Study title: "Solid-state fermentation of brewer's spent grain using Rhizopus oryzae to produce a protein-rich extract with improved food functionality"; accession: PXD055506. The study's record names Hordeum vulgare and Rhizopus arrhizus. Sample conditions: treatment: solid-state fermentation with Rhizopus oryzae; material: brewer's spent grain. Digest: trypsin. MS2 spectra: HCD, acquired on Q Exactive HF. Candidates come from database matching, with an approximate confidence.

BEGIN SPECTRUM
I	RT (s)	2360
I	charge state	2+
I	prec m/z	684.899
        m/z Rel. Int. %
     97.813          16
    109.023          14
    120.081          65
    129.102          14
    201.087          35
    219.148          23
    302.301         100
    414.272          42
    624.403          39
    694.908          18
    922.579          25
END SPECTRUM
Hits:
1) EAFVAQVPLPVAK, fairly confident
Molecular formula: C65H105N15O17
Theoretical neutral mass: 1367.7813 Da
Share of listed intensity explained: 56%
Observed mass: 1367.783 Da
Order not fixed by the main ion series: E1-A2, F3-V4, A5-V7, P8-L9, P10-K13
Ions assigned: 120.081 = immonium F, 129.102 = y1-H2O, 201.087 = b2, 414.272 = y4, 624.403 = y6, 922.579 = y9